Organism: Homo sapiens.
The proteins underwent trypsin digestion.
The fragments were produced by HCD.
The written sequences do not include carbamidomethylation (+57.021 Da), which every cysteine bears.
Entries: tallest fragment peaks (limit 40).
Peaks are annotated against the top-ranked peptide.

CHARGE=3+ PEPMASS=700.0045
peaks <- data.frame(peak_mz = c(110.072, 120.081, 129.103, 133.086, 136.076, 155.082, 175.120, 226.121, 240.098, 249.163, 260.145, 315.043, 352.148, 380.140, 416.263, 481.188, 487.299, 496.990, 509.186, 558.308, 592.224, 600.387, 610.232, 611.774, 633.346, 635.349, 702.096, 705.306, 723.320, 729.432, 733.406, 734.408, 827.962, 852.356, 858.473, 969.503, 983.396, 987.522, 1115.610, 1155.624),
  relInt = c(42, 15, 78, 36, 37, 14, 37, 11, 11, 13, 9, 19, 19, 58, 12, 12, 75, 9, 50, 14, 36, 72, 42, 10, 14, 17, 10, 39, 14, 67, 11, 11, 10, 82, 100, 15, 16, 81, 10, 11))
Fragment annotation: [(175.12, "y1"), (416.26, "y3"), (487.30, "y4"), (600.39, "y5"), (729.43, "y6"), (858.47, "y7"), (987.52, "y8"), (1115.61, "y9"), (558.31, "y9^2"), (380.14, "b3"), (509.19, "b4"), (610.23, "b5"), (723.32, "b6"), (852.36, "b7"), (983.40, "b8"), (969.50, "y8-H2O"), (592.22, "b5-H2O"), (705.31, "b6-H2O"), (611.77, "b10-H2O^2"), (352.15, "a3"), (481.19, "a4"), (260.15, "int MK"), (110.07, "imm H")]
Suggested sequence: [-17.0265]-QMHETLEMKEEEIAQLR
Estimated confidence: near certain
Also possible: nothing close
Mods: cyclisation to pyroglutamate on the N-terminus
Chemical formula: C88H144N24O31S2
Calculated monoisotopic mass: 2096.9871 Da
Precursor mass error: +2.2 ppm
Matched intensity: 74%
Source protein: Golgin subfamily A member 4 (GOLGA4, Q13439)
Location: 372-388
Organism: Homo sapiens
Measured neutral mass: 2096.992 Da
Order not fixed by the main ion series: Q1-H3, Q15-L16